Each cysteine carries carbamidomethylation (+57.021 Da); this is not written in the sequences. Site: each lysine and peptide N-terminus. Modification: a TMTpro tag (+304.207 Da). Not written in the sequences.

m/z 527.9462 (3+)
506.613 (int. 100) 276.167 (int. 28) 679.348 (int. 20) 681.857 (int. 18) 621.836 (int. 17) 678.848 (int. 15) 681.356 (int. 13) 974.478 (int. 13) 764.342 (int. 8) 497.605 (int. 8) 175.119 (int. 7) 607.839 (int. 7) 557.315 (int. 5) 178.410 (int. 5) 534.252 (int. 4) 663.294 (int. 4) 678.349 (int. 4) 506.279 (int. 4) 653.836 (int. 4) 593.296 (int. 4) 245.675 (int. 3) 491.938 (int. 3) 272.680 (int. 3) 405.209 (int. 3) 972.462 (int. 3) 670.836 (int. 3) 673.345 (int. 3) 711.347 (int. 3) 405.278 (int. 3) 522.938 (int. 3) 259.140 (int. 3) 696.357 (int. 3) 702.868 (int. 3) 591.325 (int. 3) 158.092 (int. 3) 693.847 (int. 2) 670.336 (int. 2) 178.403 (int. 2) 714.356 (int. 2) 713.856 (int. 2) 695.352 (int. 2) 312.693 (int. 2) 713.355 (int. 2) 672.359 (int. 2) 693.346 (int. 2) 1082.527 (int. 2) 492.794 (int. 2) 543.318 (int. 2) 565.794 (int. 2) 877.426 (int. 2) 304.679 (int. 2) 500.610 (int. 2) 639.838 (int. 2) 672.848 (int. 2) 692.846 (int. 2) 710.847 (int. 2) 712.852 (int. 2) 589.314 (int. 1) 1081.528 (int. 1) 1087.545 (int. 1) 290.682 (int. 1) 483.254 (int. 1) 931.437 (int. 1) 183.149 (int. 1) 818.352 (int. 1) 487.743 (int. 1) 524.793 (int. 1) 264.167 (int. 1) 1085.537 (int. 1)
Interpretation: M[Oxidation]RPLTEEETR (firm, 99%)
Mods: oxidation on M1; Formula: C59[13C]7H113N17[15N]2O23S; Calculated mass: 1580.8153 Da; Error: +0.9 ppm; Intensity explained: 49%; Bond coverage: 9 of 9; From protein: 60S ribosome subunit biogenesis protein NIP7 homolog (NIP7, Q9Y221); Position in protein: 1-10; Measured neutral mass: 1580.817 Da; Order taken from the database: none
Peak annotations: 158.092 is y1-NH3, 175.119 is y1, 259.140 is y2-NH3, 276.167 is y2, 304.679 is b2^2, 405.209 is y3, 487.743 is y8^2, 506.613 is p-CH4SO^3, 524.793 is b6^2, 534.252 is y4, 565.794 is y9^2, 589.314 is b7^2, 591.325 is b2-NH3, 653.836 is b8^2, 663.294 is y5, 695.352 is b9-H2O^2, 764.342 is y6, 877.426 is y7, 974.478 is y8

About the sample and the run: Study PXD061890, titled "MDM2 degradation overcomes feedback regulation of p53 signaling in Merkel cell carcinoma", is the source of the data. Biological source: Homo sapiens. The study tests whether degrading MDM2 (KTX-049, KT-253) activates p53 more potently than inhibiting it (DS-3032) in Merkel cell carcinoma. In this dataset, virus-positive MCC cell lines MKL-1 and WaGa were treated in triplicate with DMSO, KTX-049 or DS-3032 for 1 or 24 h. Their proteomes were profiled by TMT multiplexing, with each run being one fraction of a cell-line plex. The proteins underwent trypsin digestion. Peptides were fragmented with HCD and the spectra were recorded on Orbitrap Fusion Lumos.